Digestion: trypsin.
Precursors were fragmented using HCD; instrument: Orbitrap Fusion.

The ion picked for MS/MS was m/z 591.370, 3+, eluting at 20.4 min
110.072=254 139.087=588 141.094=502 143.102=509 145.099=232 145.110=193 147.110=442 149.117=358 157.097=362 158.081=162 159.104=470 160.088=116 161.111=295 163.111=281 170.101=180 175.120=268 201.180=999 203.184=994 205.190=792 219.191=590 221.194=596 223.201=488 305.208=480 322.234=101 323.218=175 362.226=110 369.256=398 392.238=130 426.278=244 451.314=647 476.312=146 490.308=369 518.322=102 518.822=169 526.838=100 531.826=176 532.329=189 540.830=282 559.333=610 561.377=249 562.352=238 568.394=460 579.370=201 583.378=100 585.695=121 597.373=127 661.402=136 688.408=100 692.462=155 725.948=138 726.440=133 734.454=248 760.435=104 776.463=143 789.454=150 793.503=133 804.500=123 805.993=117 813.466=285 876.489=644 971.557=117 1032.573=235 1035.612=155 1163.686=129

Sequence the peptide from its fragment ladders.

The precursor appears at m/z 591.370 with charge 3+; its neutral mass is 1771.088 Da.

In the y series, reading runs from the C-terminus and begins at water plus a proton (19.018):
y1 451.314: +432.296 = K(+304.21)
y2 579.370: +128.056 = Q
y3 692.462: +113.092 = L/I
y4 793.503: +101.041 = T
y6 1035.612: +242.109 = a gap (could be E + L/I, or N + Q, in either order)
Last y -> MH+ (whole peptide): 736.48 = K(+304.21) with the terminal +304.21

Together the steps give (itraq8)-K(itraq8)[242.109]TLQK(itraq8), with each open stretch written as its mass. L stands for leucine or isoleucine, which have the same mass.

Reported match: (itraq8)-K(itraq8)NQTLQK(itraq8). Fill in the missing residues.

The gap of 242.109 is NQ, calculated 242.102.
Its calculated mass is 1771.108 Da, and the precursor gives 1771.088.

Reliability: almost certain
Interpreted peaks: 451.314 = y1+ | 305.208 = tag ion | 369.256 = b1++ | 490.308 = b3++ | 540.830 = b4++ | 426.278 = b2++ | 562.352 = y2-NH3+ | 579.370 = y2+ | 532.329 = b4-H2O++ isotope | 531.826 = b4-H2O++ | 692.462 = y3+ | 1035.612 = y6+ | 661.402 = b6++ | 793.503 = y4+ | 597.373 = b5++ | 585.695 = prec-NH3+++